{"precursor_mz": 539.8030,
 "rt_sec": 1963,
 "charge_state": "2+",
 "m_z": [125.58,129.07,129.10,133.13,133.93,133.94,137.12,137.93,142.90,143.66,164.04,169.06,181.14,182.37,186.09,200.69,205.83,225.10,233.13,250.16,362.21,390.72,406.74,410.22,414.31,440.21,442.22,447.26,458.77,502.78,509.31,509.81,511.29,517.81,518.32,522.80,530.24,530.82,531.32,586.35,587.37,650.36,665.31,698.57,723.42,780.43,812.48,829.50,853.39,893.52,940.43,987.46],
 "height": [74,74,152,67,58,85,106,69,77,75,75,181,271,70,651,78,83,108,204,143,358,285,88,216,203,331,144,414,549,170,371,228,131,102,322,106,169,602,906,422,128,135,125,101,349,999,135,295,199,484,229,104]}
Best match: GQLGHGDTK(+4.03)R(+6.02)
Reliability: very high
Alternative assignments: -
Modifications: a SILAC label on K9 and a heavy SILAC label on R10
Calculated mass: 1077.5924 Da
Explained intensity: 41%
Backbone bonds with an ion: 7 of 9
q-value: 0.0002
From protein: Protein RCC2 (RCC2, Q9P258)
Taxon: Homo sapiens
Residues the ladder does not order: G6-D7, T8-K9
Ion assignments:
169.06  b_2-NH3
181.14  y_1
186.09  b_2
362.21  y_6++
390.72  y_7++
414.31  y_3
447.26  y_8++
502.78  y_9-NH3++
511.29  y_9++
586.35  y_5
723.42  y_6
780.43  y_7
893.52  y_8

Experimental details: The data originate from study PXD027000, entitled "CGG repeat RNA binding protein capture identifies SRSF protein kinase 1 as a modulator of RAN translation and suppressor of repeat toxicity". The sample analysed here came from Homo sapiens. Triplex SILAC HEK293T, PP7-tagged RNA baits captured with PCP-3xFLAG on M2 FLAG beads; on-bead DTT reduction and trypsin digestion; 50 cm PepMap C18 nano-LC, 180 min gradient; Orbitrap Fusion. Sample conditions: strain: HEK293T; material: cells; extract: FLAG pull-down of PP7-tagged RNA. Proteolysis: trypsin. Mass spectrometer Orbitrap Fusion, fragmentation HCD.